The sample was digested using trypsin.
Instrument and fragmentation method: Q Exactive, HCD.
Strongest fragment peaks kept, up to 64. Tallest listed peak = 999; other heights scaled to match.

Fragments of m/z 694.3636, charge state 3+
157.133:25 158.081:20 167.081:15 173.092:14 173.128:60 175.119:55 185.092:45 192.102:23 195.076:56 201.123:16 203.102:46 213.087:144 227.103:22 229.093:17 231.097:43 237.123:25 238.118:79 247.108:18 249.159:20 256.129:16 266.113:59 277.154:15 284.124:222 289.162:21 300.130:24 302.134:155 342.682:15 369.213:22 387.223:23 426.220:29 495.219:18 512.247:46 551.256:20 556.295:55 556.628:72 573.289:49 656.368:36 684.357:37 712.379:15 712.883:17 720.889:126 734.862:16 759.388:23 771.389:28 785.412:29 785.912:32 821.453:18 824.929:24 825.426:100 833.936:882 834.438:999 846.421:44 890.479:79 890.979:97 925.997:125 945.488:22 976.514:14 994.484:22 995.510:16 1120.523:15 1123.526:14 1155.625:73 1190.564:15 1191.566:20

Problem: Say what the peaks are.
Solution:
mz,ion
175.119,y_1
289.162,y_2
426.220,y_3
573.289,y_4
759.388,y_6
846.421,y_7
945.488,y_8
1155.625,y_10
656.368,y_11++
720.889,y_12++
785.412,y_13++
833.936,y_14++
890.479,y_15++
925.997,y_16++
976.514,y_17++
231.097,b_2
302.134,b_3
712.379,y_12-NH3++
824.929,y_14-H2O++
825.426,y_14-NH3++
213.087,b_2-H2O
284.124,b_3-H2O
203.102,a_2
173.092,internal TA
227.103,internal PE
387.223,internal IVSS
512.247,internal PEER
712.883,y_12-NH3++ isotope
785.912,y_13++ isotope
834.438,y_14++ isotope
890.979,y_15++ isotope

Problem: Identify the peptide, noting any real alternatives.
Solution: ETALPEERPIVSSVFHNR
Match probability: 99%

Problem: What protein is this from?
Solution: Endolytic murein transglycosylase (mltG, A3DE61, Acetivibrio thermocellus), residues 250 to 267.

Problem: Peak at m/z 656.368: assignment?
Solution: The identity of the m/z 656.368 peak is y_11++: the last 11 residues (RPIVSSVFHNR), charge 2+.

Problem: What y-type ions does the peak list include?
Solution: y1, y2, y3, y4, y6, y7, y8, y10, y11, y12, y13, y14, y15, y16 and y17.

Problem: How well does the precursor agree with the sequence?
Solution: Calculation gives m/z 694.3640, hence an error of -0.6 ppm.